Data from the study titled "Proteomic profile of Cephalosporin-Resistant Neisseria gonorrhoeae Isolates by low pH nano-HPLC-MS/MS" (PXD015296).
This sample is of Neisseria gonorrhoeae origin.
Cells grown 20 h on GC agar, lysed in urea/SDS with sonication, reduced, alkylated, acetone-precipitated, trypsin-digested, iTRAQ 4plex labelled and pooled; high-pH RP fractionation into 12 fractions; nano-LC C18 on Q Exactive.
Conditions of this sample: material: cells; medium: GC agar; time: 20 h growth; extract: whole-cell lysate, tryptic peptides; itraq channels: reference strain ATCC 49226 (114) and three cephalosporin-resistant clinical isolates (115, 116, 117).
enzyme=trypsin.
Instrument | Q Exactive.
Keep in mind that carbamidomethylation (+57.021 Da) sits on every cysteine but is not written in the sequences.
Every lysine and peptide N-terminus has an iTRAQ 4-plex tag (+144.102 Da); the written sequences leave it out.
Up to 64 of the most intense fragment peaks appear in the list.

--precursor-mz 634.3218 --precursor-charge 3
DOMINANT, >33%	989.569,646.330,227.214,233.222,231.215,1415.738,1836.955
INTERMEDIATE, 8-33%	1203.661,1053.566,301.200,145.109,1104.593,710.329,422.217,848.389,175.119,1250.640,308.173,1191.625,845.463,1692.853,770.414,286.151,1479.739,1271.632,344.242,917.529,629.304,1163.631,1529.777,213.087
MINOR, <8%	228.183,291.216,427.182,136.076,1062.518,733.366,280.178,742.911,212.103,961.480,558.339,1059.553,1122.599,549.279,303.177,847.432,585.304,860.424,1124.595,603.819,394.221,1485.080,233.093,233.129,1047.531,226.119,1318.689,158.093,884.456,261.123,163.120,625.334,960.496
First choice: YNPDVDAKPYM[Oxidation]QR
Probability correct: 99%
Formula: C78[13C]6H129N21[15N]2O25S
Theoretical neutral mass: 1899.9393 Da
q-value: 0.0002
Measured neutral mass: 1899.944 Da
Order taken from the database: P3-V5, A7-K8, P9-M11
What each peak is:
mz,ion
989.569,y7-CH4SO
646.330,y5-CH4SO
1415.738,y11-CH4SO
1203.661,y9-CH4SO
1053.566,y7
145.109,cleaved tag
1104.593,y8-CH4SO
710.329,y5
422.217,b2
848.389,b6
175.119,y1
1250.640,y9-NH3
308.173,b1
1191.625,b8
770.414,int. PDVDAK
286.151,y2-NH3
1479.739,y11
1163.631,a8
1529.777,y12-CH4SO
427.182,int. PDVD
136.076,imm. Y
733.366,b5
280.178,a1
558.339,int. VDAK
549.279,y4-CH4SO
303.177,y2
394.221,a2
1318.689,y10-CH4SO
158.093,y1-NH3
625.334,y9-H2O++